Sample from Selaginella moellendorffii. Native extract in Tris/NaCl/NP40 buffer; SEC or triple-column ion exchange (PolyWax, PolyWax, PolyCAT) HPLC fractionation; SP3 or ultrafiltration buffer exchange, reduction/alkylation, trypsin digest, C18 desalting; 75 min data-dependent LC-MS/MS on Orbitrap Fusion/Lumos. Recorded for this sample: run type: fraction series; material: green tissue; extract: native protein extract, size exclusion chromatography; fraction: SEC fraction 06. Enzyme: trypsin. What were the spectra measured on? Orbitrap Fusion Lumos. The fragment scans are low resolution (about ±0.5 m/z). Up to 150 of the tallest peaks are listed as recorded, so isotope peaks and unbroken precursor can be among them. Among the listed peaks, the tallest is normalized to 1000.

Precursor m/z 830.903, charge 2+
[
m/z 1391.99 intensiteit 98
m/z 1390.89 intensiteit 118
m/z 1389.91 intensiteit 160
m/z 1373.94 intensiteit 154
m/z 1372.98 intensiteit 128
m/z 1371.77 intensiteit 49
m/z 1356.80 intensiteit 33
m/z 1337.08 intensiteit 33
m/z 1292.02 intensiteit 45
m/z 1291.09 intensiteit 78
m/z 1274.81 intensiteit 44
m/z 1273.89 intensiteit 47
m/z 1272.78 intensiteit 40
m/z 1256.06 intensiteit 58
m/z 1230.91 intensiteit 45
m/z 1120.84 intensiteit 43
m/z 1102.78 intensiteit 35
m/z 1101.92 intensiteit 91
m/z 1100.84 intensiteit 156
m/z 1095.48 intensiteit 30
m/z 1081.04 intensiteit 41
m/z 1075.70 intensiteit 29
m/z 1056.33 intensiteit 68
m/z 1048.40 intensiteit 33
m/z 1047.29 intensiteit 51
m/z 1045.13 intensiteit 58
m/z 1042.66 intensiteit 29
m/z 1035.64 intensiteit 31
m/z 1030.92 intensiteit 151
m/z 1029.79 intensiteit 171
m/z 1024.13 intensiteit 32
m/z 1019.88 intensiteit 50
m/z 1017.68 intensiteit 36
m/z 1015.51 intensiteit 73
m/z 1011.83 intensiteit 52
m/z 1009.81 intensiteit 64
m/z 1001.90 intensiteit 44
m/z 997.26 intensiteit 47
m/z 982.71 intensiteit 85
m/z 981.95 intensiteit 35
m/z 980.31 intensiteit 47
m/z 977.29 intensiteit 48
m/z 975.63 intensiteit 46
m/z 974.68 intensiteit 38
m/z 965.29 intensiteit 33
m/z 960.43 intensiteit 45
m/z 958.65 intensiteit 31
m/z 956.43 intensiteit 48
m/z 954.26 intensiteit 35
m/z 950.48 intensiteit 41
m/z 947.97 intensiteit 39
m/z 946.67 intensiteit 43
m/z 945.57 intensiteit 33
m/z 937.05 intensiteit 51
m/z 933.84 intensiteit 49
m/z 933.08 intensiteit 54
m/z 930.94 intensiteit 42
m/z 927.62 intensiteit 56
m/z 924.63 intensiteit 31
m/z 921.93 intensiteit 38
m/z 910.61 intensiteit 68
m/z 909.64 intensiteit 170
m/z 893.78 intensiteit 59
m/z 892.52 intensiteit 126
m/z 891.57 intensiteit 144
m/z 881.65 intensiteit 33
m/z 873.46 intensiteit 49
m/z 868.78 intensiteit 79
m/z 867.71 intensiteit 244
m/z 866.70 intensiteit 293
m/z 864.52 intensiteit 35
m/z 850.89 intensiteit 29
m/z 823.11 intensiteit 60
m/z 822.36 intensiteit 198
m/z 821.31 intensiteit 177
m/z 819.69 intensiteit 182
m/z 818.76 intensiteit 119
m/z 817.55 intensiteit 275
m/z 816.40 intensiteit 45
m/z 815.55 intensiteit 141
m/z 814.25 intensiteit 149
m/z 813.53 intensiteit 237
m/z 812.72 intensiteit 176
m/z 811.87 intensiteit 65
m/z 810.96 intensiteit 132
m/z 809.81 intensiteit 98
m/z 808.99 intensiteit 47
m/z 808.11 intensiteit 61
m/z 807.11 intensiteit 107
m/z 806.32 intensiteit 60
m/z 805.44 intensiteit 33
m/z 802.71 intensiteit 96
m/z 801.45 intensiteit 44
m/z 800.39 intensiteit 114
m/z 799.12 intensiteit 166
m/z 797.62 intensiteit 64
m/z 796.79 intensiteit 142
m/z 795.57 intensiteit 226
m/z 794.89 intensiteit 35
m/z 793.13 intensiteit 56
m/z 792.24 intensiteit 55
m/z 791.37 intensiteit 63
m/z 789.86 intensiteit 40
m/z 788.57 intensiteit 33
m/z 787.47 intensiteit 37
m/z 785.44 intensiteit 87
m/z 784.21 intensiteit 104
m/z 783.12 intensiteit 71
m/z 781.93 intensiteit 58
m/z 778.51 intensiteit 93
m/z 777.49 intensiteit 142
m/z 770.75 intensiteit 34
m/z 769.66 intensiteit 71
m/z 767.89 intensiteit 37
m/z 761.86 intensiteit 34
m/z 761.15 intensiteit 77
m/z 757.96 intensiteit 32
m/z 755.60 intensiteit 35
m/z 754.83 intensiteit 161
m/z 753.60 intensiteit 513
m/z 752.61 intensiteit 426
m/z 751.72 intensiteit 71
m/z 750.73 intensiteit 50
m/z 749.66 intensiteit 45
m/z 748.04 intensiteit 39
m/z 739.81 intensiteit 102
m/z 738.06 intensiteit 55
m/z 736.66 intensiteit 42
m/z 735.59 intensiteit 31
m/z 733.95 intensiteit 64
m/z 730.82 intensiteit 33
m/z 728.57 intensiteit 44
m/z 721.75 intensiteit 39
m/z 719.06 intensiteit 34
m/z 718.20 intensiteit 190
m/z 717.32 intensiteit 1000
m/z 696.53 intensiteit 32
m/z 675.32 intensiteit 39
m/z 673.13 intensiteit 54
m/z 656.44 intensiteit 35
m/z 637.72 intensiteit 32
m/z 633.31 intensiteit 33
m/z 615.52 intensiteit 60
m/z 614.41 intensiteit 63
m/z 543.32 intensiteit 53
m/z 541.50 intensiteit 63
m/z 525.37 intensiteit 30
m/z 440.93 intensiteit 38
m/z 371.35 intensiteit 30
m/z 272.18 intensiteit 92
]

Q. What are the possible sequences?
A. SATGDEAYNPNGLVPR
Confidence in the match: 0.99

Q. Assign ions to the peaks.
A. y(5) = 541.50 | y(7) = 752.61 | y(8) = 866.70 | y(9) = 1029.79 | y(10) = 1100.84 | b(8) = 795.57 | b(9) = 909.64 | b(14) = 1389.91 | y(7)-NH3 = 735.59 | b(7)-H2O = 614.41 | b(8)-H2O = 777.49 | b(9)-H2O = 891.57 | b(13)-H2O = 1272.78 | parent-H2O++ = 822.36 | b(8)-H2O iso1 = 778.51 | b(9) iso1 = 910.61 | y(10) iso1 = 1101.92 | b(14) iso1 = 1390.89

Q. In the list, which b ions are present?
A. b8, b9 and b14.